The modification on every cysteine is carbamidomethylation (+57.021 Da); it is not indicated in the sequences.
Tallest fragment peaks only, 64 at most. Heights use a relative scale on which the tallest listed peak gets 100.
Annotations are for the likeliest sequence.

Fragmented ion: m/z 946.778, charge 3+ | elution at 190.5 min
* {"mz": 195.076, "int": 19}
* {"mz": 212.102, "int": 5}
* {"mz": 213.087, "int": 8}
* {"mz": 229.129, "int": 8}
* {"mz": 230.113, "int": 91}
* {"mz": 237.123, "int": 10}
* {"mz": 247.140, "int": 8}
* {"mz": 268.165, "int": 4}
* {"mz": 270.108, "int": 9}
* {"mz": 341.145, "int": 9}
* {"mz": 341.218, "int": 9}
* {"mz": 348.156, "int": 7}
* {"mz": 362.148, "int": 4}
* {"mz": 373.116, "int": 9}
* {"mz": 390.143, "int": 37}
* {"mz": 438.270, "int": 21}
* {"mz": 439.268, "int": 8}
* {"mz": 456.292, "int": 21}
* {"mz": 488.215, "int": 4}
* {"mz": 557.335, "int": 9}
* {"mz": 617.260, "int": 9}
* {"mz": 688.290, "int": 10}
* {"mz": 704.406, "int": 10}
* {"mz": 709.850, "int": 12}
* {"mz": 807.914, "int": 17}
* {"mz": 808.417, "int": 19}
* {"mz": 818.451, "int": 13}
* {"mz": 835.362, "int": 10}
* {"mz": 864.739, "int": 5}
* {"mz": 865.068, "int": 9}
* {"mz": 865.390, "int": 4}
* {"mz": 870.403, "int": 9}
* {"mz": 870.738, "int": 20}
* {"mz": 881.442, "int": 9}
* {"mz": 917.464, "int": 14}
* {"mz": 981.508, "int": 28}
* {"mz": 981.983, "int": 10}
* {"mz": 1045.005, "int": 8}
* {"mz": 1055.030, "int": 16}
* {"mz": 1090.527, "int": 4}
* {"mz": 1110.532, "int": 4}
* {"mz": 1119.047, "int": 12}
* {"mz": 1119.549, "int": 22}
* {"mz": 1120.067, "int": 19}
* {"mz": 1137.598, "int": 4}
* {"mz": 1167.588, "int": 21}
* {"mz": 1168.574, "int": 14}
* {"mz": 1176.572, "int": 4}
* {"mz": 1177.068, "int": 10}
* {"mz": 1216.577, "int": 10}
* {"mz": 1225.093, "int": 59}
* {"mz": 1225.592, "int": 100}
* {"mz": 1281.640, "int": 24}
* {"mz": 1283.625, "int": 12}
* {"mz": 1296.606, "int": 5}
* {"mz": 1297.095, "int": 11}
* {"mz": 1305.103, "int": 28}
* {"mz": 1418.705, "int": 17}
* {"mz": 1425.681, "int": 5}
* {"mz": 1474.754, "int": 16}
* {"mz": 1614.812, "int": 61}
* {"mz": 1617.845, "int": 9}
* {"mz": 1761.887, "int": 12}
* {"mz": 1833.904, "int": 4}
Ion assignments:
m/z 456.29: y4
m/z 557.34: y5
m/z 704.41: y6
m/z 818.45: y7
m/z 981.51: y8
m/z 1167.59: y9
m/z 1281.64: y10
m/z 1418.71: y11
m/z 709.85: y11++
m/z 1614.81: y13
m/z 807.91: y13++
m/z 1761.89: y14
m/z 881.44: y14++
m/z 1055.03: y17++
m/z 1090.53: y18++
m/z 1119.05: y19++
m/z 1176.57: y20++
m/z 1225.09: y21++
m/z 1305.10: y22++
m/z 870.40: y22+++
m/z 230.11: b2
m/z 390.14: b3
m/z 1297.10: b22++
m/z 229.13: y2-NH3
m/z 439.27: y4-NH3
m/z 1110.53: y19-NH3++
m/z 1216.58: y21-NH3++
m/z 1296.61: y22-NH3++
m/z 212.10: b2-H2O
m/z 213.09: b2-NH3
m/z 373.12: b3-NH3
m/z 362.15: a3
m/z 270.11: int(PDG)
m/z 341.15: int(PDGA)
m/z 348.16: int(AFE)
m/z 488.22: int(PDGAF)
m/z 617.26: int(PDGAFE)
m/z 808.42: y13++ iso1
m/z 870.74: y22+++ iso1
m/z 1119.55: y19++ iso1
m/z 1177.07: y20++ iso1
m/z 1225.59: y21++ iso1
Putative peptide: TQCPDGAFEAFPVHNWYNFTPLAR, probability 99%
Molecular formula: C131H180N34O36S
Source protein: General transcription factor IIF subunit 1 (GTF2F1, P35269)
Measured neutral mass: 2837.312 Da
Residues whose order the peaks leave open: T1-Q2, F8-A10, P12-V13, P21-L22, A23-R24

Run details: The specimen is from Homo sapiens. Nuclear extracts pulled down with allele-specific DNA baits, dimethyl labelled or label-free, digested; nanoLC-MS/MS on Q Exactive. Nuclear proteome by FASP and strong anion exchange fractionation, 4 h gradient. Sample conditions: strain: LoVo. These are HCD spectra.